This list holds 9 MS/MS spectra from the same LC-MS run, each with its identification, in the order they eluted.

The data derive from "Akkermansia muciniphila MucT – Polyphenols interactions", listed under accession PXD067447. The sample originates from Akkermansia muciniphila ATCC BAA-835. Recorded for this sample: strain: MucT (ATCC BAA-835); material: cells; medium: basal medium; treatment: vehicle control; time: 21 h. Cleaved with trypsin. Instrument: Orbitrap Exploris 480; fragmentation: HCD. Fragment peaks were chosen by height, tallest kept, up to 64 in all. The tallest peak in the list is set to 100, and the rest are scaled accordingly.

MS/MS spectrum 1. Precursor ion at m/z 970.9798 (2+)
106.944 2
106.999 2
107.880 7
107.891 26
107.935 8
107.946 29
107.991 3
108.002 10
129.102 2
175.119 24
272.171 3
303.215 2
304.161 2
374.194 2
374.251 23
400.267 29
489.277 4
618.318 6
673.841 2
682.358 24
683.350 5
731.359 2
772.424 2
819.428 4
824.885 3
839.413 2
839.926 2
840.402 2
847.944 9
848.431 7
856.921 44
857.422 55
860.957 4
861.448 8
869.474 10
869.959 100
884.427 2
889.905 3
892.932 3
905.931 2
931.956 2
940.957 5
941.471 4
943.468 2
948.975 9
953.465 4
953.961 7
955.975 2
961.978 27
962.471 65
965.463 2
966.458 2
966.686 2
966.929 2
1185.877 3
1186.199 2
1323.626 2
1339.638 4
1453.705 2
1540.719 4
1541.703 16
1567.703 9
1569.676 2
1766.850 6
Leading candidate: LDSFDKNRFAEEDAKR - high, 99%
Annotation:
106.944 2 unassigned
106.999 2 unassigned
107.880 7 unassigned
107.891 26 unassigned
107.935 8 unassigned
107.946 29 unassigned
107.991 3 unassigned
108.002 10 unassigned
129.102 2 unassigned
175.119 24 y1
272.171 3 unassigned
303.215 2 y2
304.161 2 unassigned
374.194 2 unassigned
374.251 23 y3
400.267 29 unassigned
489.277 4 y4
618.318 6 y5
673.841 2 y11-NH3^2+
682.358 24 y11^2+
683.350 5 unassigned
731.359 2 y12-NH3^2+
772.424 2 unassigned
819.428 4 unassigned
824.885 3 unassigned
839.413 2 unassigned
839.926 2 unassigned
840.402 2 unassigned
847.944 9 unassigned
848.431 7 unassigned
856.921 44 y14^2+
857.422 55 y14^2+ isotope
860.957 4 unassigned
861.448 8 unassigned
869.474 10 unassigned
869.959 100 unassigned
884.427 2 unassigned
889.905 3 unassigned
892.932 3 unassigned
905.931 2 y15-NH3^2+
931.956 2 unassigned
940.957 5 unassigned
941.471 4 unassigned
943.468 2 unassigned
948.975 9 unassigned
953.465 4 unassigned
953.961 7 unassigned
955.975 2 unassigned
961.978 27 p-H2O^2+
962.471 65 p-NH3^2+
965.463 2 y8
966.458 2 unassigned
966.686 2 unassigned
966.929 2 unassigned
1185.877 3 unassigned
1186.199 2 unassigned
1323.626 2 b11
1339.638 4 unassigned
1453.705 2 unassigned
1540.719 4 unassigned
1541.703 16 unassigned
1567.703 9 b13
1569.676 2 unassigned
1766.850 6 b15

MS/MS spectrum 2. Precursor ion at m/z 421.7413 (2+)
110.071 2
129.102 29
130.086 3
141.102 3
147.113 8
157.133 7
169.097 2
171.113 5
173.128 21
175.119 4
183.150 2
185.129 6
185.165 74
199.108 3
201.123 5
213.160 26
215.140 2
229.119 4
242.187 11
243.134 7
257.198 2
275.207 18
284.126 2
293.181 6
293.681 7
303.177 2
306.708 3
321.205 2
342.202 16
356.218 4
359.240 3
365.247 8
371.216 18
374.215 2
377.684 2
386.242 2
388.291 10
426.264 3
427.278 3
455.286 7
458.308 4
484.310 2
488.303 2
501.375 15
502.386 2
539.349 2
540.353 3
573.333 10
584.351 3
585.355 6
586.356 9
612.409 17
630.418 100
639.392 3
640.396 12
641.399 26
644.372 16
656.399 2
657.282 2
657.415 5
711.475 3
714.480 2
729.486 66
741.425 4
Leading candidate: TPADVLAR - fairly high, 90%
Annotation:
110.071 2 unassigned
129.102 29 unassigned
130.086 3 unassigned
141.102 3 unassigned
147.113 8 unassigned
157.133 7 unassigned
169.097 2 unassigned
171.113 5 a2
173.128 21 unassigned
175.119 4 y1
183.150 2 unassigned
185.129 6 unassigned
185.165 74 unassigned
199.108 3 b2
201.123 5 unassigned
213.160 26 unassigned
215.140 2 unassigned
229.119 4 unassigned
242.187 11 unassigned
243.134 7 unassigned
257.198 2 unassigned
275.207 18 unassigned
284.126 2 unassigned
293.181 6 unassigned
293.681 7 unassigned
303.177 2 unassigned
306.708 3 unassigned
321.205 2 unassigned
342.202 16 unassigned
356.218 4 unassigned
359.240 3 y3
365.247 8 unassigned
371.216 18 y7^2+
374.215 2 unassigned
377.684 2 unassigned
386.242 2 unassigned
388.291 10 unassigned
426.264 3 unassigned
427.278 3 unassigned
455.286 7 unassigned
458.308 4 y4
484.310 2 unassigned
488.303 2 unassigned
501.375 15 unassigned
502.386 2 unassigned
539.349 2 unassigned
540.353 3 unassigned
573.333 10 y5
584.351 3 unassigned
585.355 6 unassigned
586.356 9 unassigned
612.409 17 unassigned
630.418 100 unassigned
639.392 3 unassigned
640.396 12 unassigned
641.399 26 unassigned
644.372 16 y6
656.399 2 unassigned
657.282 2 unassigned
657.415 5 unassigned
711.475 3 unassigned
714.480 2 unassigned
729.486 66 unassigned
741.425 4 y7
Likely interfering peptide: IVELLKK (2+), giving 147.11 [y1], 213.16 [b2], 275.21 [y2], 342.20 [b3], 388.29 [y3], 455.29 [b4], 501.38 [y4], 630.42 [y5], 729.49 [y6]

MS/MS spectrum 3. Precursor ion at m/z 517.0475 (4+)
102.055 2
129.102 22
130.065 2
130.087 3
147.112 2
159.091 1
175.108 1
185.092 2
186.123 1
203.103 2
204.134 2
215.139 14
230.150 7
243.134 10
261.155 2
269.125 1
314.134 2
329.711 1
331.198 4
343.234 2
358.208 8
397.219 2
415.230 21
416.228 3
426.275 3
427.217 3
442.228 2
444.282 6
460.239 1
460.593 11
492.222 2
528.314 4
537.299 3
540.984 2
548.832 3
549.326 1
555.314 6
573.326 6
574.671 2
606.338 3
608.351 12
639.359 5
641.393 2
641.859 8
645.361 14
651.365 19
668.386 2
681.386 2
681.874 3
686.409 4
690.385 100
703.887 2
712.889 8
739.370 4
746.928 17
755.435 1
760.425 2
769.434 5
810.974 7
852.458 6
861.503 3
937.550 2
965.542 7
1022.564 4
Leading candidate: IETTKIPADRIGELIGPGGK - high, 99%
Annotation:
102.055 2 immonium E
129.102 22 y1-H2O
130.065 2 unassigned
130.087 3 y1-NH3
147.112 2 y1
159.091 1 unassigned
175.108 1 TT-CO internal
185.092 2 TT-H2O internal
186.123 1 y2-H2O
203.103 2 TT internal
204.134 2 y2
215.139 14 a2
230.150 7 TK internal
243.134 10 b2
261.155 2 y3
269.125 1 GPGG internal
314.134 2 unassigned
329.711 1 unassigned
331.198 4 TTK internal
343.234 2 TKI internal
358.208 8 y4
397.219 2 unassigned
415.230 21 y5
416.228 3 unassigned
426.275 3 unassigned
427.217 3 b4-H2O
442.228 2 unassigned
444.282 6 TTKI internal
460.239 1 ETTK internal
460.593 11 y14^3+
492.222 2 unassigned
528.314 4 y6
537.299 3 unassigned
540.984 2 y16^3+
548.832 3 y11^2+
549.326 1 unassigned
555.314 6 b5-H2O
573.326 6 b5
574.671 2 y17^3+
606.338 3 y12^2+
608.351 12 y18^3+
639.359 5 b12-H2O^2+
641.393 2 y7
641.859 8 y13^2+
645.361 14 unassigned
651.365 19 y19^3+
668.386 2 unassigned
681.386 2 y14-H2O^2+
681.874 3 y14-NH3^2+
686.409 4 b6
690.385 100 y14^2+
703.887 2 b13-H2O^2+
712.889 8 b13^2+
739.370 4 unassigned
746.928 17 y15^2+
755.435 1 unassigned
760.425 2 b14-H2O^2+
769.434 5 b14^2+
810.974 7 y16^2+
852.458 6 unassigned
861.503 3 y17^2+
937.550 2 unassigned
965.542 7 unassigned
1022.564 4 unassigned

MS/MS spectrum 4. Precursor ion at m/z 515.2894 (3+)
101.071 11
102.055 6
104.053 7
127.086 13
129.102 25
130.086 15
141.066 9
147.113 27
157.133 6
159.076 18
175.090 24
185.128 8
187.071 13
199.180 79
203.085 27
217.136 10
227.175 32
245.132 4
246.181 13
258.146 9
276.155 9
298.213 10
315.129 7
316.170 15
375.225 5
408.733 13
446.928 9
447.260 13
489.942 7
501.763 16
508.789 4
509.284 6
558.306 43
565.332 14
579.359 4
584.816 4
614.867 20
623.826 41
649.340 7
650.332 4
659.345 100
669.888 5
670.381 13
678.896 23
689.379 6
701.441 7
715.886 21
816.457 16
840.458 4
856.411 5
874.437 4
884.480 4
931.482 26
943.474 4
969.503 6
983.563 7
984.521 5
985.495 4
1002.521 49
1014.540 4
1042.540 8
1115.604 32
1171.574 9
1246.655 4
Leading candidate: LLAMLADDRLGVEK - high, 99%
Annotation:
101.071 11 unassigned
102.055 6 immonium E
104.053 7 immonium M
127.086 13 unassigned
129.102 25 y1-H2O
130.086 15 y1-NH3
141.066 9 unassigned
147.113 27 y1
157.133 6 LA-CO internal
159.076 18 AD-CO internal
175.090 24 AM-CO internal
185.128 8 LA internal
187.071 13 AD internal
199.180 79 a2
203.085 27 AM internal
217.136 10 ML-CO internal
227.175 32 b2
245.132 4 ML internal
246.181 13 unassigned
258.146 9 y2-H2O
276.155 9 y2
298.213 10 b3
315.129 7 unassigned
316.170 15 LAM internal
375.225 5 y3
408.733 13 y7^2+
446.928 9 unassigned
447.260 13 unassigned
489.942 7 unassigned
501.763 16 y9^2+
508.789 4 unassigned
509.284 6 p-H2O^3+
558.306 43 y10^2+
565.332 14 unassigned
579.359 4 unassigned
584.816 4 unassigned
614.867 20 unassigned
623.826 41 y11^2+
649.340 7 unassigned
650.332 4 unassigned
659.345 100 y12^2+
669.888 5 unassigned
670.381 13 unassigned
678.896 23 unassigned
689.379 6 unassigned
701.441 7 unassigned
715.886 21 y13^2+
816.457 16 y7
840.458 4 unassigned
856.411 5 unassigned
874.437 4 unassigned
884.480 4 unassigned
931.482 26 y8
943.474 4 unassigned
969.503 6 unassigned
983.563 7 unassigned
984.521 5 unassigned
985.495 4 y9-NH3
1002.521 49 y9
1014.540 4 unassigned
1042.540 8 unassigned
1115.604 32 y10
1171.574 9 unassigned
1246.655 4 y11

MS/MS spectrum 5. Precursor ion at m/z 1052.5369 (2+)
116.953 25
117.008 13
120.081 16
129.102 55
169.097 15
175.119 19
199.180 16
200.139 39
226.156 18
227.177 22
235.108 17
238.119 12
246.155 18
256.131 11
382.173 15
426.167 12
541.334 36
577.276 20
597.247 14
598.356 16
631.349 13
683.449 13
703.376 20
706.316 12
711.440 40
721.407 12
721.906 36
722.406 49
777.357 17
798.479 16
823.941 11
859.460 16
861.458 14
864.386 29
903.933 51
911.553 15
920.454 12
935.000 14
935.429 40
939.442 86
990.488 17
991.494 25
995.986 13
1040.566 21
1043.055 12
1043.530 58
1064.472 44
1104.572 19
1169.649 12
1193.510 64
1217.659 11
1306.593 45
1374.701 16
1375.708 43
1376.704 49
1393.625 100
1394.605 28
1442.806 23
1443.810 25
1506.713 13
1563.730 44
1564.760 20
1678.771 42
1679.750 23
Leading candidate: LLAKDGLSLEEASAEAMEAR - high, 99%
Annotation:
116.953 25 unassigned
117.008 13 unassigned
120.081 16 unassigned
129.102 55 unassigned
169.097 15 unassigned
175.119 19 y1
199.180 16 a2
200.139 39 AK internal
226.156 18 unassigned
227.177 22 b2
235.108 17 unassigned
238.119 12 unassigned
246.155 18 y2
256.131 11 unassigned
382.173 15 unassigned
426.167 12 unassigned
541.334 36 b5
577.276 20 y5
597.247 14 unassigned
598.356 16 b6
631.349 13 unassigned
683.449 13 a7
703.376 20 unassigned
706.316 12 y6
711.440 40 b7
721.407 12 unassigned
721.906 36 unassigned
722.406 49 unassigned
777.357 17 y7
798.479 16 b8
823.941 11 unassigned
859.460 16 unassigned
861.458 14 unassigned
864.386 29 y8
903.933 51 y17^2+
911.553 15 b9
920.454 12 unassigned
935.000 14 unassigned
935.429 40 y9
939.442 86 y18^2+
990.488 17 unassigned
991.494 25 unassigned
995.986 13 y19^2+
1040.566 21 unassigned
1043.055 12 unassigned
1043.530 58 p-H2O^2+
1064.472 44 y10
1104.572 19 unassigned
1169.649 12 b11
1193.510 64 y11
1217.659 11 unassigned
1306.593 45 y12
1374.701 16 unassigned
1375.708 43 unassigned
1376.704 49 unassigned
1393.625 100 y13
1394.605 28 unassigned
1442.806 23 unassigned
1443.810 25 unassigned
1506.713 13 y14
1563.730 44 y15
1564.760 20 unassigned
1678.771 42 y16
1679.750 23 unassigned

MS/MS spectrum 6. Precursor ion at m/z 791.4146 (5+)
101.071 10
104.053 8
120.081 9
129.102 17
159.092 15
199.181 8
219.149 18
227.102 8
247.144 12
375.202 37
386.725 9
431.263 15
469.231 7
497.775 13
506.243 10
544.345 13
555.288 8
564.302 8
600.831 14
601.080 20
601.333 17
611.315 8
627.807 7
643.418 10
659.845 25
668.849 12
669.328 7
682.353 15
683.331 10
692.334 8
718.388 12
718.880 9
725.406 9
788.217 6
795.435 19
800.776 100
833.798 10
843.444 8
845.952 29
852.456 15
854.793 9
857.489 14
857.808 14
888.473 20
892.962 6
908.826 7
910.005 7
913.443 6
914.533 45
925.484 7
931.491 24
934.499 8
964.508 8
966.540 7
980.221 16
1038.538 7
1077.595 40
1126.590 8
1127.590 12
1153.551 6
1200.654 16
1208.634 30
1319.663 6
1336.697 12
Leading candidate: KGDPAAAALGWDTEAVPELELKPNHLGTALDGDRVAVR - fairly high, 90%
Annotation:
101.071 10 unassigned
104.053 8 unassigned
120.081 9 unassigned
129.102 17 unassigned
159.092 15 immonium W
199.181 8 unassigned
219.149 18 unassigned
227.102 8 unassigned
247.144 12 unassigned
375.202 37 unassigned
386.725 9 y7^2+
431.263 15 unassigned
469.231 7 b5
497.775 13 unassigned
506.243 10 unassigned
544.345 13 unassigned
555.288 8 unassigned
564.302 8 y16^3+
600.831 14 unassigned
601.080 20 unassigned
601.333 17 unassigned
611.315 8 b7
627.807 7 b13^2+
643.418 10 unassigned
659.845 25 unassigned
668.849 12 unassigned
669.328 7 unassigned
682.353 15 b8
683.331 10 b14-H2O^2+
692.334 8 b14^2+
718.388 12 unassigned
718.880 9 unassigned
725.406 9 y20^3+
788.217 6 unassigned
795.435 19 b9
800.776 100 y22^3+
833.798 10 y23^3+
843.444 8 unassigned
845.952 29 y16^2+
852.456 15 b10
854.793 9 unassigned
857.489 14 unassigned
857.808 14 unassigned
888.473 20 unassigned
892.962 6 unassigned
908.826 7 unassigned
910.005 7 y17^2+
913.443 6 unassigned
914.533 45 unassigned
925.484 7 unassigned
931.491 24 unassigned
934.499 8 unassigned
964.508 8 unassigned
966.540 7 y18^2+
980.221 16 unassigned
1038.538 7 b11
1077.595 40 unassigned
1126.590 8 unassigned
1127.590 12 unassigned
1153.551 6 b12
1200.654 16 y22^2+
1208.634 30 unassigned
1319.663 6 unassigned
1336.697 12 unassigned
Likely interfering peptide: FVQMYGDVVLGVQK (2+), giving 247.14 [b2], 375.20 [b3], 431.26 [y4], 506.24 [b4], 544.35 [y5], 643.42 [y6], 914.53 [y9], 1077.60 [y10], 1208.63 [y11], 1336.70 [y12]

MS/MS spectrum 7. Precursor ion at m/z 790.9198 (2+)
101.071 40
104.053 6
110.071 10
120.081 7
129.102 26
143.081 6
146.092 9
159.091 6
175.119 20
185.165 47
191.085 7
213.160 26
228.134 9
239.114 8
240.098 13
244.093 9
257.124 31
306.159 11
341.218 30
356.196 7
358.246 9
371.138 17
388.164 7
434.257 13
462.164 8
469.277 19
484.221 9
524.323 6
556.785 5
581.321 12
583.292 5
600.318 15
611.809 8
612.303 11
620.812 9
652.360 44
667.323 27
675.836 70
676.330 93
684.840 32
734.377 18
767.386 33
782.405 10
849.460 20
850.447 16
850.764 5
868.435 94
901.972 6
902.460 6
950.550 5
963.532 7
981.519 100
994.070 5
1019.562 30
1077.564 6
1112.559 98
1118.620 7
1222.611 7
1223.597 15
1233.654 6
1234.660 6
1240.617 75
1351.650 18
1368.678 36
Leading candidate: LVQQMLTDAFKMR - high, 99%
Annotation:
101.071 40 immonium Q
104.053 6 immonium M
110.071 10 unassigned
120.081 7 immonium F
129.102 26 unassigned
143.081 6 unassigned
146.092 9 unassigned
159.091 6 unassigned
175.119 20 y1
185.165 47 a2
191.085 7 unassigned
213.160 26 b2
228.134 9 VQ internal
239.114 8 unassigned
240.098 13 unassigned
244.093 9 unassigned
257.124 31 QQ internal
306.159 11 y2
341.218 30 b3
356.196 7 unassigned
358.246 9 unassigned
371.138 17 unassigned
388.164 7 QQM internal
434.257 13 y3
462.164 8 unassigned
469.277 19 b4
484.221 9 unassigned
524.323 6 unassigned
556.785 5 y9^2+
581.321 12 y4
583.292 5 b5-NH3
600.318 15 b5
611.809 8 y10-H2O^2+
612.303 11 y10-NH3^2+
620.812 9 y10^2+
652.360 44 y5
667.323 27 unassigned
675.836 70 y11-H2O^2+
676.330 93 y11-NH3^2+
684.840 32 y11^2+
734.377 18 y12^2+
767.386 33 y6
782.405 10 p-NH3^2+
849.460 20 unassigned
850.447 16 unassigned
850.764 5 unassigned
868.435 94 y7
901.972 6 unassigned
902.460 6 unassigned
950.550 5 unassigned
963.532 7 unassigned
981.519 100 y8
994.070 5 unassigned
1019.562 30 unassigned
1077.564 6 unassigned
1112.559 98 y9
1118.620 7 unassigned
1222.611 7 y10-H2O
1223.597 15 y10-NH3
1233.654 6 unassigned
1234.660 6 unassigned
1240.617 75 y10
1351.650 18 y11-NH3
1368.678 36 y11
Likely interfering peptide: SMQDVGLGYLNLNR (2+), giving 462.16 [b4], 849.46 [y7], 1019.56 [y9], 1233.65 [y11]

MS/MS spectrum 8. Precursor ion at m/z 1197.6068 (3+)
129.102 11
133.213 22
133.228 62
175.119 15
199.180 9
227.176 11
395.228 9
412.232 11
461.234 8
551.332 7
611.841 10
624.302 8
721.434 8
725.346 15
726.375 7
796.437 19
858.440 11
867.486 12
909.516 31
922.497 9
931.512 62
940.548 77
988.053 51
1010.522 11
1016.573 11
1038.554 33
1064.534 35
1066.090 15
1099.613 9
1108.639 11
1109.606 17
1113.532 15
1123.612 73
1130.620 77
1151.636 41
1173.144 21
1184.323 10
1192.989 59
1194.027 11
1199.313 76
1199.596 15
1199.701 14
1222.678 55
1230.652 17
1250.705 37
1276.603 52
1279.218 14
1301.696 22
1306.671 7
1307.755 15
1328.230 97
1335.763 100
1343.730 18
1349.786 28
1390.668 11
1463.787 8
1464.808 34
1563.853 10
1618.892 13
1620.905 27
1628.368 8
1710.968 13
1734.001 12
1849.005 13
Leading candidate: GLLTQDMVKLMAPSPIIFACANPDPEITYQDAK - fairly high, 90%
Annotation:
129.102 11 y1-H2O
133.213 22 unassigned
133.228 62 unassigned
175.119 15 unassigned
199.180 9 unassigned
227.176 11 unassigned
395.228 9 unassigned
412.232 11 unassigned
461.234 8 y4
551.332 7 unassigned
611.841 10 unassigned
624.302 8 y5
721.434 8 unassigned
725.346 15 y6
726.375 7 unassigned
796.437 19 unassigned
858.440 11 b8
867.486 12 unassigned
909.516 31 unassigned
922.497 9 unassigned
931.512 62 unassigned
940.548 77 unassigned
988.053 51 unassigned
1010.522 11 unassigned
1016.573 11 unassigned
1038.554 33 unassigned
1064.534 35 y9
1066.090 15 unassigned
1099.613 9 b10
1108.639 11 unassigned
1109.606 17 unassigned
1113.532 15 unassigned
1123.612 73 unassigned
1130.620 77 unassigned
1151.636 41 unassigned
1173.144 21 unassigned
1184.323 10 unassigned
1192.989 59 unassigned
1194.027 11 unassigned
1199.313 76 unassigned
1199.596 15 unassigned
1199.701 14 unassigned
1222.678 55 unassigned
1230.652 17 b11
1250.705 37 unassigned
1276.603 52 y11
1279.218 14 unassigned
1301.696 22 b12
1306.671 7 unassigned
1307.755 15 unassigned
1328.230 97 unassigned
1335.763 100 unassigned
1343.730 18 unassigned
1349.786 28 unassigned
1390.668 11 y12
1463.787 8 unassigned
1464.808 34 unassigned
1563.853 10 unassigned
1618.892 13 unassigned
1620.905 27 unassigned
1628.368 8 unassigned
1710.968 13 unassigned
1734.001 12 unassigned
1849.005 13 unassigned

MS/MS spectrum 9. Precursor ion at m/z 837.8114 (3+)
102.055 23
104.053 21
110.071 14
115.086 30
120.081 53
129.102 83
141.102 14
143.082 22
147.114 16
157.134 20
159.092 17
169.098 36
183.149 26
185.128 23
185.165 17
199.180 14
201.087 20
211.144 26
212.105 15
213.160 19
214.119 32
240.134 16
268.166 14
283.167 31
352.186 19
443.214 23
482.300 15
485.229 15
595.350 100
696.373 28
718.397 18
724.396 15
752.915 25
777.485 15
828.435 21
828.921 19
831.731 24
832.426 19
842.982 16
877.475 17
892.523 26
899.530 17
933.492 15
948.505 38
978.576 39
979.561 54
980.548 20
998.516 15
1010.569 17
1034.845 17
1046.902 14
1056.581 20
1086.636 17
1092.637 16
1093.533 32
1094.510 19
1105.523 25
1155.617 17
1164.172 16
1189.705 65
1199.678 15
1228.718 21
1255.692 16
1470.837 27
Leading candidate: IAEELGTLTILEAADLVKLLEEK - fairly high, 90%
Annotation:
102.055 23 immonium E
104.053 21 unassigned
110.071 14 unassigned
115.086 30 unassigned
120.081 53 unassigned
129.102 83 y1-H2O
141.102 14 unassigned
143.082 22 unassigned
147.114 16 y1
157.134 20 a2
159.092 17 unassigned
169.098 36 unassigned
183.149 26 unassigned
185.128 23 b2
185.165 17 unassigned
199.180 14 unassigned
201.087 20 unassigned
211.144 26 unassigned
212.105 15 unassigned
213.160 19 unassigned
214.119 32 unassigned
240.134 16 unassigned
268.166 14 unassigned
283.167 31 unassigned
352.186 19 unassigned
443.214 23 b4
482.300 15 unassigned
485.229 15 unassigned
595.350 100 unassigned
696.373 28 unassigned
718.397 18 unassigned
724.396 15 unassigned
752.915 25 unassigned
777.485 15 unassigned
828.435 21 unassigned
828.921 19 unassigned
831.731 24 unassigned
832.426 19 unassigned
842.982 16 y15^2+
877.475 17 unassigned
892.523 26 unassigned
899.530 17 y16^2+
933.492 15 unassigned
948.505 38 unassigned
978.576 39 y18^2+
979.561 54 unassigned
980.548 20 unassigned
998.516 15 unassigned
1010.569 17 unassigned
1034.845 17 unassigned
1046.902 14 unassigned
1056.581 20 unassigned
1086.636 17 y9
1092.637 16 unassigned
1093.533 32 unassigned
1094.510 19 unassigned
1105.523 25 unassigned
1155.617 17 y21-NH3^2+
1164.172 16 y21^2+
1189.705 65 unassigned
1199.678 15 y22^2+
1228.718 21 y11
1255.692 16 unassigned
1470.837 27 y13